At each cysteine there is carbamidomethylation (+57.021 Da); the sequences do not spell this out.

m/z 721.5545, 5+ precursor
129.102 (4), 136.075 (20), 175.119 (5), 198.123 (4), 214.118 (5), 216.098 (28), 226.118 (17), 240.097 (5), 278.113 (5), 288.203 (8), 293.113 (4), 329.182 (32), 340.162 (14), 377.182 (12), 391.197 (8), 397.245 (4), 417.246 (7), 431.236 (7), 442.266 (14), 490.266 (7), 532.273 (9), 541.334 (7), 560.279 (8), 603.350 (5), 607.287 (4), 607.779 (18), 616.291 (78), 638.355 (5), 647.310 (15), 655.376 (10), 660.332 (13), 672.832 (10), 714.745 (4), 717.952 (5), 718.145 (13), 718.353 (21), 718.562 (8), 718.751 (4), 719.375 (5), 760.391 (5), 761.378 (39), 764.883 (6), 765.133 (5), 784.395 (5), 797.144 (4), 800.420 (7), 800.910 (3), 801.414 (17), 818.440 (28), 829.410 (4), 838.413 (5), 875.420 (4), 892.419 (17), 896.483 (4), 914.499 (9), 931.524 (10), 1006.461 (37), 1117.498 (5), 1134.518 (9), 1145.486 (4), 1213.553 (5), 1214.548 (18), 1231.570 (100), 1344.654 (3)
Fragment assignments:
- 175.119: y1 +R
- 431.236: y4 +AAN
- 560.279: y5 +E
- 647.310: y6 +S
- 760.391: y7 +L
- 875.420: y8 +D
- 240.097: b2-NH3
- 717.952: prec-H2O(5+)
- 718.145: prec-NH3(5+)
- 136.075: imm Y
Assignment: QQYESVAAKNLQEAEEWYKSKFADLSEAANR [60%]; alternatively none of these [40%]
Another precursor seems to contribute: TNLIVNYLPQNMTQDELR, 3+, precursor 721.37. Ions: b2 216.098, y2 288.203, b3 329.182, y3 417.246, b4 442.266, y4 532.273, b5 541.334, b6 655.376, y5 660.332, y6 761.378, b7 818.440, y7 892.419, b8 931.524, y8 1006.461, y9 1134.518, y10 1231.570, y11 1344.654

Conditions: The sample under study is from Homo sapiens. Sample details: strain: HAP1; material: cells; genotype: ADO knockout, transfected with JUNB-FLAG plasmid; health: chronic myelogenous leukemia derived cell line; treatment: non-targeting control siRNA; dose: 25 nM siRNA; medium: IMDM; extract: JUNB-FLAG immunoprecipitation (Flag-Trap), Arg-C digest. Instrument used: Orbitrap Eclipse. Fragmentation used: HCD.